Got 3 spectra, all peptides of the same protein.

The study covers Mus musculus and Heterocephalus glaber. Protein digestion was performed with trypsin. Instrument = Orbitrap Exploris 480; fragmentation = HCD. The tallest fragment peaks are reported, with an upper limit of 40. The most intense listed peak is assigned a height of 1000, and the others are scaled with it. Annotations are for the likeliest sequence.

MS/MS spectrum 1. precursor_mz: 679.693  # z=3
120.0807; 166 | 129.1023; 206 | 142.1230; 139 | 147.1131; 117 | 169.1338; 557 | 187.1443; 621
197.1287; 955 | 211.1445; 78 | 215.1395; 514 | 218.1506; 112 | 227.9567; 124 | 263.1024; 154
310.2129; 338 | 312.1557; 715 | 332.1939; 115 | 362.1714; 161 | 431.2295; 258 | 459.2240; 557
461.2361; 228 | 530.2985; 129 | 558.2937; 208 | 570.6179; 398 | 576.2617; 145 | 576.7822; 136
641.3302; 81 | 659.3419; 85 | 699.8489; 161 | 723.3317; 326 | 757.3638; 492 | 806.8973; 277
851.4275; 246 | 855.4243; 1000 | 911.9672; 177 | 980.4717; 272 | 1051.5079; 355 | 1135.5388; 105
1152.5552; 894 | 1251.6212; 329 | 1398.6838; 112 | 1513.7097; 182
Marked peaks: immonium F = 120.0807; y1-18 = 129.1023; y1 = 147.1131; a2 = 187.1443; b2-18 = 197.1287; int LP = 211.1445; b2 = 215.1395; y2 = 218.1506; int DF = 263.1024; b3-18 = 310.2129; int PVD = 312.1557; y3 = 332.1939; y6(2+) = 362.1714; int PVDF = 459.2240; y4 = 461.2361; int PVDFV = 558.2937; y15(3+) = 570.6179; y5 = 576.2617; y10(2+) = 576.7822; int PVDFVT = 659.3419; y12(2+) = 699.8489; y6 = 723.3317; y13(2+) = 757.3638; y14(2+) = 806.8973; y7 = 851.4275; y15(2+) = 855.4243; y16(2+) = 911.9672; y8 = 980.4717; y9 = 1051.5079; y10-17 = 1135.5388; y10 = 1152.5552; y11 = 1251.6212; y12 = 1398.6838; y13 = 1513.7097
Best match: ITLPVDFVTAEKFDENAK
ID confidence: 0.99
Next best: n/a

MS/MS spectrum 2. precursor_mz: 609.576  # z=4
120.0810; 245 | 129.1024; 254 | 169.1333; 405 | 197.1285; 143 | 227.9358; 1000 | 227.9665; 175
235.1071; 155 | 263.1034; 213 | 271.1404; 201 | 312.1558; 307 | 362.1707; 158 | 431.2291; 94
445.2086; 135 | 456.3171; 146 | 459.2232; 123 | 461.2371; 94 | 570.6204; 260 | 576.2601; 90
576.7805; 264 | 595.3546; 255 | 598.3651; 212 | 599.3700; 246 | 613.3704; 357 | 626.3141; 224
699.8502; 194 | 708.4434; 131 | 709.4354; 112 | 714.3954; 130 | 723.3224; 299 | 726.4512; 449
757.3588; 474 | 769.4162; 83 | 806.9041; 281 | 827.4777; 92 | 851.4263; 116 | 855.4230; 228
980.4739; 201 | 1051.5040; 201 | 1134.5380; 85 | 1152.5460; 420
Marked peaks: immonium F = 120.0810; y1-18 = 129.1024; int PV-28 = 169.1333; int PV = 197.1285; int DF-28 = 235.1071; int DF = 263.1034; b3 = 271.1404; int PVD = 312.1558; y6(2+) = 362.1707; int KITL = 456.3171; int PVDF = 459.2232; y4 = 461.2371; y15(3+) = 570.6204; y5 = 576.2601; y10(2+) = 576.7805; b6-18 = 595.3546; b6 = 613.3704; y11(2+) = 626.3141; y12(2+) = 699.8502; b7-18 = 708.4434; b7-17 = 709.4354; y6 = 723.3224; b7 = 726.4512; y13(2+) = 757.3588; y14(2+) = 806.9041; y7 = 851.4263; y15(2+) = 855.4230; y8 = 980.4739; y9 = 1051.5040; y10-18 = 1134.5380; y10 = 1152.5460
Best match: NGVKITLPVDFVTAEKFDENAK
ID confidence: 0.99
Next best: n/a

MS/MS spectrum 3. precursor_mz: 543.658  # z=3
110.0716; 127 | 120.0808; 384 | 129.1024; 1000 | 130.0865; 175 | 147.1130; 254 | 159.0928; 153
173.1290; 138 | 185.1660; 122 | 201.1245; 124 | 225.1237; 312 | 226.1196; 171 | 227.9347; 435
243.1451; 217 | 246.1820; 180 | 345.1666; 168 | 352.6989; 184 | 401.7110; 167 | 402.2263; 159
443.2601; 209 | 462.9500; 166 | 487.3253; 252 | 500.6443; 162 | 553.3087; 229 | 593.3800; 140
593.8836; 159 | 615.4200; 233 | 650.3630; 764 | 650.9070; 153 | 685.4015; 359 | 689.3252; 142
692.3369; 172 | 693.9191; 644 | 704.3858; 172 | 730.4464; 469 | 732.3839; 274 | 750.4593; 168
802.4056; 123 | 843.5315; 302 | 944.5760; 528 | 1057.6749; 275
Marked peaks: y1-18 = 129.1024; y1-17 = 130.0865; y1 = 147.1130; int LS-28 = 173.1290; int LS = 201.1245; b2-18 = 225.1237; int NK = 243.1451; y2 = 246.1820; int LSNK = 443.2601; y12(3+) = 462.9500; y4 = 487.3253; y13(3+) = 500.6443; y10(2+) = 593.3800; y10(2+) isotope = 593.8836; y5 = 615.4200; y12(2+) = 693.9191; y6 = 730.4464; y13(2+) = 750.4593; y7 = 843.5315; y8 = 944.5760; y9 = 1057.6749
Best match: (+42.01)-SLSNKLTLDKLQVK
ID confidence: 0.99
Next best: n/a

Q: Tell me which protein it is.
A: Phosphoglycerate kinase (PGK1, G5ALF6, Heterocephalus glaber).

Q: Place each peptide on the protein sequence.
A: SLSNKLTLDKLQVK (2-15), NGVKITLPVDFVTAEKFDENAK (276-297), ITLPVDFVTAEKFDENAK (280-297).

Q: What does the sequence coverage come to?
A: The peptides include 36 of the 417 residues of the protein (9%).